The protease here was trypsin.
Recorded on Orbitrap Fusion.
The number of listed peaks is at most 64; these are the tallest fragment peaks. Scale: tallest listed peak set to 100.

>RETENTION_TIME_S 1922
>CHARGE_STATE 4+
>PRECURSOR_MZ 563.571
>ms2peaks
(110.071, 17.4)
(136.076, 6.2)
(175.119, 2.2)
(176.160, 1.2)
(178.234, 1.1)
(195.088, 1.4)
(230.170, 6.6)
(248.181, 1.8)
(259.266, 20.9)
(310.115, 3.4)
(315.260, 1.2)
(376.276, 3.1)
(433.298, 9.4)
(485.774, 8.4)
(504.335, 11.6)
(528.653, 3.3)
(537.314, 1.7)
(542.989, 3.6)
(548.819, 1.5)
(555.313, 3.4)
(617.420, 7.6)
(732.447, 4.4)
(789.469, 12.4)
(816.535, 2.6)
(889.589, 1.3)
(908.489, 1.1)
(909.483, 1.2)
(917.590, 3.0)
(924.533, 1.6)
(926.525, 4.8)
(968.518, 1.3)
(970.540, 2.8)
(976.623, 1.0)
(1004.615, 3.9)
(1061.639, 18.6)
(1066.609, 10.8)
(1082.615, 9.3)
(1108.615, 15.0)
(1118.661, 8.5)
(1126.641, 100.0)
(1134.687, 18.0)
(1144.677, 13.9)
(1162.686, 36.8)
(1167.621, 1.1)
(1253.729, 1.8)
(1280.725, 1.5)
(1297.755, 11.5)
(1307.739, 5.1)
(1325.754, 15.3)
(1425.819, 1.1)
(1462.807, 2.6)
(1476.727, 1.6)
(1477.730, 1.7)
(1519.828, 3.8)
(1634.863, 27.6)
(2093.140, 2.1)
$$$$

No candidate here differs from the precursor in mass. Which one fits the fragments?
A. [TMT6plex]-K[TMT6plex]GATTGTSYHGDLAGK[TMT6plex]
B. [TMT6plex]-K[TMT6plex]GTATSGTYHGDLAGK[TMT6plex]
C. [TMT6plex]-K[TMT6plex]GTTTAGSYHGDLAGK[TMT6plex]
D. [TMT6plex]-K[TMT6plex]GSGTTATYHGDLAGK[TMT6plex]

B fits best.

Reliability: confident
Peak annotations:
- imm H, 110.071
- imm Y, 136.076
- int HG, 195.088
- cleaved tag, 230.170
- int HGD, 310.115
- y1, 376.276
- y2, 433.298
- y3, 504.335
- y4, 617.420
- y5, 732.447
- y6, 789.469
- b4, 816.535
- a5, 889.589
- b5, 917.590
- y7, 926.525
- a6, 976.623
- b6, 1004.615
- b7, 1061.639
- a8, 1134.687
- b8-H2O, 1144.677
- b8, 1162.686
- a9, 1297.755
- b9-H2O, 1307.739
- b9, 1325.754
- b10, 1462.807
- b11, 1519.828
- b12, 1634.863